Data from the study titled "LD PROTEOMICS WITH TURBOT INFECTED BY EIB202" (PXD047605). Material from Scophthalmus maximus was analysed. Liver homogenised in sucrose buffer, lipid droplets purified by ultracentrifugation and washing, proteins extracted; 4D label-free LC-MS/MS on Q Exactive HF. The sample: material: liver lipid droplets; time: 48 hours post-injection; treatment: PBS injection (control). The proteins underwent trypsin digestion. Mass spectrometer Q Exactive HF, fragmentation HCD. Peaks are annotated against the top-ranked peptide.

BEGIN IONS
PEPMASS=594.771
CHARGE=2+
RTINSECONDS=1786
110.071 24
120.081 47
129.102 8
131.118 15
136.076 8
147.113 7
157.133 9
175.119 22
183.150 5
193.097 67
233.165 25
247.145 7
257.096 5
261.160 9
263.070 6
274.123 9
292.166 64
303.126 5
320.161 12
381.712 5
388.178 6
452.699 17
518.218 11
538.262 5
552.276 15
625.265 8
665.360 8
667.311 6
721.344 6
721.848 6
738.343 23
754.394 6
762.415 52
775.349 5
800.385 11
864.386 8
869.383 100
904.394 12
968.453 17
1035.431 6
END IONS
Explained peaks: 175.119 -> y1 +R, 538.262 -> y4 +EFS, 667.311 -> y5 +E, 738.343 -> y6 +A, 869.383 -> y7 +M, 968.453 -> y8 +V, 320.161 -> b2 +[Carbamidomethyl]-YV, 193.097 -> a1, 292.166 -> a2, 120.081 -> immonium F, 136.076 -> immonium Y
Putative peptide: [Carbamidomethyl]-YVMAEEFSR (good)
Matched intensity: 54%
Bonds covered: 6 of 8
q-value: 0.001
Measured neutral mass: 1187.527 Da
Order taken from the database: E6-S8